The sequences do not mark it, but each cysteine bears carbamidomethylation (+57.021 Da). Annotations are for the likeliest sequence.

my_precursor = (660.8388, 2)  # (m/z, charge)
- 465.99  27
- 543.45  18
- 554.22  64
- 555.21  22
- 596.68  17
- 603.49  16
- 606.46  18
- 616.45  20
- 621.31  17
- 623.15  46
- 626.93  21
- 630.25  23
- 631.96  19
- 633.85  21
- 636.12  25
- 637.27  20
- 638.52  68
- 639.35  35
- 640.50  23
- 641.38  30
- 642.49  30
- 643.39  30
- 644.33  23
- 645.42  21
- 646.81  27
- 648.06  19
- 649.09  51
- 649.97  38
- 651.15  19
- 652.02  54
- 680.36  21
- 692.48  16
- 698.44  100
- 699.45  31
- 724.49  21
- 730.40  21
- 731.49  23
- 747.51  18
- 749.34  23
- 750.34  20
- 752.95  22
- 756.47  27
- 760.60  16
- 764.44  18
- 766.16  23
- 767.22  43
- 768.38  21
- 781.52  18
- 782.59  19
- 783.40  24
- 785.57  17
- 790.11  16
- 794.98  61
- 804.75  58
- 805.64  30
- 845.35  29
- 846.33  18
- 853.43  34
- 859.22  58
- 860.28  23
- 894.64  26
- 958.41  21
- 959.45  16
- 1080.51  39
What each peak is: 698.44 y6; 845.35 y7; 958.41 y8; 894.64 b8; 692.48 b6-18; 652.02 p-18^2; 699.45 y6 M+1; 846.33 y7 M+1; 959.45 y8 M+1
Proposed sequence: KYALFSPSDHR
Estimated probability: 0.90
Modified residues: none
Chemical formula: C60H89N17O17
Error: +0.6 ppm
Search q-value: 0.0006
Neutral mass: 1319.663 Da

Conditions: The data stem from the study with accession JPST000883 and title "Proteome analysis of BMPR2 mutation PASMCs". Taxonomy: Mus musculus. Sample details: material: pulmonary artery smooth muscle cells; genotype: BMPR2 mutant, PERK conditional knockout; treatment: hypoxia. Digestion of the proteins employed trypsin. The instrument used was Orbitrap Fusion ETD. Fragment masses are of low resolution, good to about 0.5 m/z.